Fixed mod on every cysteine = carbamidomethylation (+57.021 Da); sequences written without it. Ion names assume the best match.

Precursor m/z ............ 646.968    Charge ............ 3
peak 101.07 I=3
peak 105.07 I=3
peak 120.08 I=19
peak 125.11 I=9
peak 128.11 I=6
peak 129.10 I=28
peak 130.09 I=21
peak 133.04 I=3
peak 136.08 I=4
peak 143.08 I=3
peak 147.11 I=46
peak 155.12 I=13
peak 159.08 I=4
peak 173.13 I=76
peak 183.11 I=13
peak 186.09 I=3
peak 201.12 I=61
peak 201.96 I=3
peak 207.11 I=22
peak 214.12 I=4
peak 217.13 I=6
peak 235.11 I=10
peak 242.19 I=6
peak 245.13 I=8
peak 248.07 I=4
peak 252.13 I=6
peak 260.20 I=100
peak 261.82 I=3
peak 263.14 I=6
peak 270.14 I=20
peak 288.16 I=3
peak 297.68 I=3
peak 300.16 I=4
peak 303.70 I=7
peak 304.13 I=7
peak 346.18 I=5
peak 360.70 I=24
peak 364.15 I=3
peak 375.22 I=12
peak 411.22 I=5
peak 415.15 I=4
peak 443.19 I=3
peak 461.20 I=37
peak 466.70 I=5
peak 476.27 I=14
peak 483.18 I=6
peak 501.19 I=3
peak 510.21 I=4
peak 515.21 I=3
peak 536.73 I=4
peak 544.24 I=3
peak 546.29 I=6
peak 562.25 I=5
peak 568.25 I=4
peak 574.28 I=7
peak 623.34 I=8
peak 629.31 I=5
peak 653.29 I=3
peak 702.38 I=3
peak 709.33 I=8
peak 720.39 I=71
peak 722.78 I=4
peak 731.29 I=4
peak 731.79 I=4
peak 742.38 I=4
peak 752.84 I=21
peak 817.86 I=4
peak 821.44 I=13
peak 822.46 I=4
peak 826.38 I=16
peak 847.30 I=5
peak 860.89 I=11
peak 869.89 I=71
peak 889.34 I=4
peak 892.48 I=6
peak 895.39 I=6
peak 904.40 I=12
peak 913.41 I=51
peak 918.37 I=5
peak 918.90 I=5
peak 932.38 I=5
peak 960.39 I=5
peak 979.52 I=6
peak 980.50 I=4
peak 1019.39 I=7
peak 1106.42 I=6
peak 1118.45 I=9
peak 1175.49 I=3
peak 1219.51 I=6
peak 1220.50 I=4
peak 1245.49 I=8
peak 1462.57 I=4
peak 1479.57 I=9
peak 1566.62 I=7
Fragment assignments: -
Call: none found
Precursor neutral mass: 1937.882 Da

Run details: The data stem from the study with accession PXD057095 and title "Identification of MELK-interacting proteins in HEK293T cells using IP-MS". Taxon: Homo sapiens. Sample conditions: strain: HEK293T; material: cell lysate; extract: anti-FLAG immunoprecipitate, 3×FLAG peptide eluate; time: 48 h after transfection. Proteins were cut into peptides with trypsin. Fragmentation was carried out by HCD, with Q Exactive HF as the instrument.